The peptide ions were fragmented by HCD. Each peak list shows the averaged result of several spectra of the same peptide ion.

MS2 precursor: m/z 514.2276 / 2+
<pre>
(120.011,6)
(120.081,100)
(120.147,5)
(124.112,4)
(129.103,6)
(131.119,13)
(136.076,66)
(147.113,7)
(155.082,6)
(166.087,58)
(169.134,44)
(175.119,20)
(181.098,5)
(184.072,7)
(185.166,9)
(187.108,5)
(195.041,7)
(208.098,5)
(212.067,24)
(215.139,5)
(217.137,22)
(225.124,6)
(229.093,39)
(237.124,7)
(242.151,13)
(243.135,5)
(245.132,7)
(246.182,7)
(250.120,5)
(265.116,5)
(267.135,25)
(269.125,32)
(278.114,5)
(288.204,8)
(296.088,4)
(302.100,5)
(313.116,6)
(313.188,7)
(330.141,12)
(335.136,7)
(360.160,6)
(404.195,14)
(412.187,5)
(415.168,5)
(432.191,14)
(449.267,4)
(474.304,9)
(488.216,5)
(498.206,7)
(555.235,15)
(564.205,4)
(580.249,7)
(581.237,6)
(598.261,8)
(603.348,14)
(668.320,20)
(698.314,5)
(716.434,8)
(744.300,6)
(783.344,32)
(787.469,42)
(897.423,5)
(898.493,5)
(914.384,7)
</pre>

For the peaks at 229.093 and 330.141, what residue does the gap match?
Observed difference: 101.048. Matching residue: threonine (T). Residue mass: 101.048.

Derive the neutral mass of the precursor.
From (m/z − 1.00728) × 2 we get 1026.441 Da.

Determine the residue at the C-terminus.
Phenylalanine, F.

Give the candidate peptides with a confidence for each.
NNTPGNYTF
Certainty: 0.99
Alternatives: nothing close

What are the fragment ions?
  120.081 imm F
  136.076 imm Y
  155.082 internal PG
  166.087 y1
  212.067 b2-NH3
  229.093 b2
  237.124 internal YT-CO
  250.120 internal NY-CO
  265.116 internal YT
  267.135 y2
  269.125 internal PGN
  278.114 internal NY
  313.116 b3-NH3
  330.141 b3
  335.136 internal GNY
  412.187 y3-H2O
  432.191 internal PGNY
  580.249 b6-H2O
  581.237 b6-NH3
  598.261 b6
  698.314 y6
  744.300 b7-NH3